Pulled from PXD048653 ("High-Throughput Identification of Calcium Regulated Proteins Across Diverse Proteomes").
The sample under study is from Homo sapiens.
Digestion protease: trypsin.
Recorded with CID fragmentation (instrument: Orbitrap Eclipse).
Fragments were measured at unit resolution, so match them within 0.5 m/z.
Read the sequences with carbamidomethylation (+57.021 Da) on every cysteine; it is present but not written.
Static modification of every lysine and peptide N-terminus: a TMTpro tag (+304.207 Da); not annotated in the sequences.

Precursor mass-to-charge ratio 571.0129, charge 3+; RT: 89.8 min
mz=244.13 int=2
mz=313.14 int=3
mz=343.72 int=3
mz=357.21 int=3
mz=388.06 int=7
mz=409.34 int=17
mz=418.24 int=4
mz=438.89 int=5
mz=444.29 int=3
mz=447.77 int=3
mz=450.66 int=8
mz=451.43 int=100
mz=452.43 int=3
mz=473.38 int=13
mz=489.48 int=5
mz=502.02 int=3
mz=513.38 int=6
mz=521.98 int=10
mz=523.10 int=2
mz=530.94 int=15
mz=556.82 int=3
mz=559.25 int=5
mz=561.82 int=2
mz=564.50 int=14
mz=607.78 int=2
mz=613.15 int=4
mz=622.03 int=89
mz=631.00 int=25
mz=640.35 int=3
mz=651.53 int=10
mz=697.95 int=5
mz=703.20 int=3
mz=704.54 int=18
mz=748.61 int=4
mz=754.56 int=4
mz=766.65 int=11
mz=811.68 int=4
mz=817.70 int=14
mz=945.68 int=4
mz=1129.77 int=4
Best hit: LASQLQDSLK - 99%
Backbone bonds with an ion: 7 of 9
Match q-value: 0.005
Protein match: Vinculin (VCL, P18206)
Taxon: Homo sapiens
Observed mass: 1710.017 Da
Specificity: one end was not made by the enzyme
Stretches of unproven order: L1-A2, S3-Q4
Fragment matches: b5++ (409.34) | y5-H2O++ (438.89) | y5++ (447.77) | y1 (451.43) | y1 M+1 (452.43) | b6++ (473.38) | b2 (489.48) | b7-H2O++ (521.98) | b7++ (530.94) | y2 (564.50) | b9-H2O++ (622.03) | b9++ (631.00) | y3 (651.53) | b4 (704.54) | y4-H2O (748.61) | y4 (766.65) | b5 (817.70) | b6 (945.68) | b8-H2O (1129.77)